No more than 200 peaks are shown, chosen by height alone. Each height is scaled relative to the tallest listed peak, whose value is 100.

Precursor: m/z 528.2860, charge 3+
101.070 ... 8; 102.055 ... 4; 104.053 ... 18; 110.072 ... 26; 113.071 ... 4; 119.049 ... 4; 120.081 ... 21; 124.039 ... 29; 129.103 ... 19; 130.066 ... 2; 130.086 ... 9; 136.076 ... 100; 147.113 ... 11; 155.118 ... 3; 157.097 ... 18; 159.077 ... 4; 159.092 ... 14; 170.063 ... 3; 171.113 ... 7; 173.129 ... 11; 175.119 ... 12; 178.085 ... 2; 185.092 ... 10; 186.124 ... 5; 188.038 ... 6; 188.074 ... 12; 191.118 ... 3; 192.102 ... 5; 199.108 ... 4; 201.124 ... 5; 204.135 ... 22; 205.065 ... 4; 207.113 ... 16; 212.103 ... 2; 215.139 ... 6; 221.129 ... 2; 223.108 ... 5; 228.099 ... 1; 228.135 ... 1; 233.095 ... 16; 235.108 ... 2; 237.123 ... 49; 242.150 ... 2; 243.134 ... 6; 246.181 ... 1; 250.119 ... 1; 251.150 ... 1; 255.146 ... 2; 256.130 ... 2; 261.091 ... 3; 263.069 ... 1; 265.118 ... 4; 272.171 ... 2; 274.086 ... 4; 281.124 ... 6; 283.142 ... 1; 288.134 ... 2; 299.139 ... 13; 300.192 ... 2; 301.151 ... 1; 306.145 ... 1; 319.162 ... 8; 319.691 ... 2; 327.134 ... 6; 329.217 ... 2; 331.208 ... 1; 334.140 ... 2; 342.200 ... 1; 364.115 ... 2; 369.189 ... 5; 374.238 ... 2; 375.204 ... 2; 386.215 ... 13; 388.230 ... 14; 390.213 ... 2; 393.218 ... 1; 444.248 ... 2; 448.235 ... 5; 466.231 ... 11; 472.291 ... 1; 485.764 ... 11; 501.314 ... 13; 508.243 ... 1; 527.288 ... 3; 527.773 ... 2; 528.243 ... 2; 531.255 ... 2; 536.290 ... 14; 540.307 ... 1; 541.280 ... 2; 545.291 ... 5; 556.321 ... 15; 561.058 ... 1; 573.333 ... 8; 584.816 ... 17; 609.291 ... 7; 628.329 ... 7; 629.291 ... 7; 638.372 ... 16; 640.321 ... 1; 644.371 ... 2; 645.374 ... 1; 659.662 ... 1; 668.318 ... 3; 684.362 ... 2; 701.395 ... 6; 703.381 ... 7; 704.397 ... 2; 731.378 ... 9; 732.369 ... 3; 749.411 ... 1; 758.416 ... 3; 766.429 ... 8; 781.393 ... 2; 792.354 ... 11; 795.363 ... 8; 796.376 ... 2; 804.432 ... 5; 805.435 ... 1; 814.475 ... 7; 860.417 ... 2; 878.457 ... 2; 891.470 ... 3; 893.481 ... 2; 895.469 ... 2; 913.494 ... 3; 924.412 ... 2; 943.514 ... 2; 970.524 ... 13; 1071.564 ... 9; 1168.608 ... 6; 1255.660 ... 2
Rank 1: GM[+15.9949]SLVALHNGGGVGIGK 0.90
PTMs: oxidation on M2; Molecular formula: C67H115N21O21S; Mass error: +4.1 ppm; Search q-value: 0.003
Labelled peaks:
immonium M 104.05
immonium H 110.07
y1-H2O 129.10
y1-NH3 130.09
y1 147.11
y2-H2O 186.12
y2 204.14
b2 205.07
b3-CH4SO 228.10
b3-H2O 274.09
y3-NH3 300.19
y4 374.24
y10++ 448.24
y12++ 540.31
y8 644.37
y8 M+1 645.37
y9 758.42
y10-NH3 878.46
y10 895.47
Likely also present: IELQTSIPR (2+, m/z 528.81): y1 175.12, b2 243.13, y2 272.17, y4 472.29, y5 573.33, y6 701.40, y7 814.48, y8 943.51

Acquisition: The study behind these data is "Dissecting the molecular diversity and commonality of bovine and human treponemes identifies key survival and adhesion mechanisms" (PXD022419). Experimental condition: organism: Treponema pedis; material: cell pellet. The digest was prepared with trypsin. The instrument in this experiment was Q Exactive.